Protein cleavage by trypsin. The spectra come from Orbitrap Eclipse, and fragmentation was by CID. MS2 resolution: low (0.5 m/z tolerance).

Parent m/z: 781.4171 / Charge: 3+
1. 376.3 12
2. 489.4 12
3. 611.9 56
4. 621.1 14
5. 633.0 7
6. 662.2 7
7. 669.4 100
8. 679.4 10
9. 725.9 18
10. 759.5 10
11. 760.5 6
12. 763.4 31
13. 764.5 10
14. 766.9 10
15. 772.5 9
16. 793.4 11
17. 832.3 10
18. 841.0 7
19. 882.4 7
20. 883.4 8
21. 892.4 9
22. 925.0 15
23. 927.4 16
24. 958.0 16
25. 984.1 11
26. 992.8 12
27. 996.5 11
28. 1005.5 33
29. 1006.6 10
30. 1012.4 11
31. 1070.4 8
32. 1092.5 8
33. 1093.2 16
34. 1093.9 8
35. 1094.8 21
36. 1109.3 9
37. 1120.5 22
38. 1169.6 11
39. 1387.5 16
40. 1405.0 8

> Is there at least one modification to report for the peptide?
Reportable modification: yes; a TMT 6/10/11-plex tag on the N-terminus, oxidation to kynurenine on W14 and a TMT 6/10/11-plex tag on K16.

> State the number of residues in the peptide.
Number of residues: 16.

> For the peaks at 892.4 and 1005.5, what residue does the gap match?
For a gap of 113.1, the match is leucine or isoleucine (L/I), with residue mass 113.1.

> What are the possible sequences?
(+229.16)-EYTAGREADDIVNW(+3.99)LK(+229.16) (prob. 90%)

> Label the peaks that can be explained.
mz,ion
376.3,y1
489.4,y2
679.4,y3
793.4,y4
892.4,y5
1005.5,y6
1120.5,y7
992.8,y15²⁺
611.9,b9²⁺
669.4,b10²⁺
725.9,b11²⁺
832.3,b13²⁺
927.4,b14²⁺
984.1,b15²⁺
766.9,b12-NH3²⁺ or b12-H2O²⁺
1006.6,y6 13C

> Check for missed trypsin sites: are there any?
Missed cleavages: 1; C-terminal to R6.

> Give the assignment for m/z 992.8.
Peak m/z 992.8 -> y15²⁺: the last 15 residues (YTAGREADDIVNWLK), charge 2+.